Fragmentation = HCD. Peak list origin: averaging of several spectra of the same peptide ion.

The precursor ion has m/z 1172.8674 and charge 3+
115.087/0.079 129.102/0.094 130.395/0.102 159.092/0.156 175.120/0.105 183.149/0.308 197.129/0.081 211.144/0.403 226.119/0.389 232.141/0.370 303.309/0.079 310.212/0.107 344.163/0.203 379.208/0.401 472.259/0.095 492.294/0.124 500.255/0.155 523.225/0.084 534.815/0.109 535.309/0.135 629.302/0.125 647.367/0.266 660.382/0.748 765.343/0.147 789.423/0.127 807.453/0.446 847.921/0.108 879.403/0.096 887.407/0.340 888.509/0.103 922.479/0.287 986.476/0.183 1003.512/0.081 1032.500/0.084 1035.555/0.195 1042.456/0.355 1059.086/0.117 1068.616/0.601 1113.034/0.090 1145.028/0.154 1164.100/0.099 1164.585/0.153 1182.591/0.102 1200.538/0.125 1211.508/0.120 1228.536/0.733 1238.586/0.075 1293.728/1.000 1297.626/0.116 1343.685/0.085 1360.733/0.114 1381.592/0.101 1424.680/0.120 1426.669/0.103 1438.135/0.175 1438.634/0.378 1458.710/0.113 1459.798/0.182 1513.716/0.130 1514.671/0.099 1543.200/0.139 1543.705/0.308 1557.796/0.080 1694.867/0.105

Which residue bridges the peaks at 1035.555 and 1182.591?
Observed difference: 147.036. Matching residue: methionine (M) with oxidation. Residue mass: 147.035.

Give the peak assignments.
175.120: y1+; 232.141: y2+; 379.208: y3+; 492.294: y4+; 660.382: y6+; 807.453: y7+; 922.479: y8+; 1035.555: y9+; 1182.591: y10+; 1297.626: y11+; 1426.669: y12+; 1513.716: y13+; 1145.028: y20++; 523.225: b5+; 765.343: b7+; 879.403: b8+; 1042.456: b9+; 1228.536: b10+; 1424.680: b12+; 1164.585: y10-H2O+; 1113.034: y20-CH4SO++; 1211.508: b10-NH3+; 1200.538: a10+; 197.129: int PV; 344.163: int PVM(ox); 500.255: int PVM(ox)GV; 629.302: int PVM(ox)GVE; 159.092: immonium W

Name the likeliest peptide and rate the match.
GQEHALENYWPVM(ox)GVEFSEDM(ox)LDFPALFGR
Estimated confidence: firm

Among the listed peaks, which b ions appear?
b5, b7, b8, b9, b10 and b12.

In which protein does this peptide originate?
tRNA (guanine-N(7)-)-methyltransferase (trmB, P0A8I5), residues 33 to 62.

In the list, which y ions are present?
y1, y2, y3, y4, y6, y7, y8, y9, y10, y11, y12, y13 and y20.

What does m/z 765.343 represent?
m/z 765.343 is assigned as b7+, that is, the first 7 residues (GQEHALE), charge 1+.